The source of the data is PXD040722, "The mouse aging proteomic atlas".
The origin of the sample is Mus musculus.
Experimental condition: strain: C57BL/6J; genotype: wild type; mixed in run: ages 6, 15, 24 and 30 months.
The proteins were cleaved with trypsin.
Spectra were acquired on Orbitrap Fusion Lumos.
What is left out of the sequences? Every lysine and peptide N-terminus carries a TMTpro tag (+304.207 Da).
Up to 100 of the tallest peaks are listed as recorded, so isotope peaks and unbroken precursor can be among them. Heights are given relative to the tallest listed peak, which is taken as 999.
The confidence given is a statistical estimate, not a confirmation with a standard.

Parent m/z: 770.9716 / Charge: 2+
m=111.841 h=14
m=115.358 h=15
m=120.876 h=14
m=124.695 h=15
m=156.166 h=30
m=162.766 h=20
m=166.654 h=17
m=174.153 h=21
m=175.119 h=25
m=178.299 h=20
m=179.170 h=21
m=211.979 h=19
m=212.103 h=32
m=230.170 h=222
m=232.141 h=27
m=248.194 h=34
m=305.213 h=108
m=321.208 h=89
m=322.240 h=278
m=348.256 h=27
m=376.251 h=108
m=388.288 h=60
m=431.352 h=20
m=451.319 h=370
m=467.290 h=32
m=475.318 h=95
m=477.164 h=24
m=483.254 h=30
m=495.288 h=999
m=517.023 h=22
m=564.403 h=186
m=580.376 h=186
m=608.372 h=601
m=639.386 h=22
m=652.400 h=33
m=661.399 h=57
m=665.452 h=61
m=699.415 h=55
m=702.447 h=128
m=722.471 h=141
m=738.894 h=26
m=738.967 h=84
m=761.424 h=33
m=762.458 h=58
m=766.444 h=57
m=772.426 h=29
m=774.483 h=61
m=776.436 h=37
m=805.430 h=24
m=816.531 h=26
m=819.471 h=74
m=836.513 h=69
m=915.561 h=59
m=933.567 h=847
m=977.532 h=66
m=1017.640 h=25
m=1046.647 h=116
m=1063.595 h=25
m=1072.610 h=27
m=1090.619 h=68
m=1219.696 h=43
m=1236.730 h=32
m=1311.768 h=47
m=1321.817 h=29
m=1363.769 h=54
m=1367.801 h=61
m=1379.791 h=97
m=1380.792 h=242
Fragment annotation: int(PN) (212.103), intact tag (305.213), y1+ (451.319), y6++ (467.290), int(PNGTL) (483.254), b1+ (495.288), y2+ (564.403), a2+ (580.376), b2+ (608.372), y3+ (665.452), y4+ (722.471), p-NH3++ (762.458), b4+ (819.471), y5+ (836.513), y6-H2O+ (915.561), y6+ (933.567), b6+ (977.532), y7+ (1046.647), b7-H2O+ (1072.610), b7+ (1090.619)
Best hit: W(kyn)LPNGTLK (90%)
Modifications: oxidation to kynurenine on W1 | Monoisotopic mass: 1539.9270 Da | Share of listed intensity explained: 62% | Bond coverage: 7 of 7 | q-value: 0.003 | Precursor neutral mass: 1539.929 Da | Residues whose order the peaks leave open: none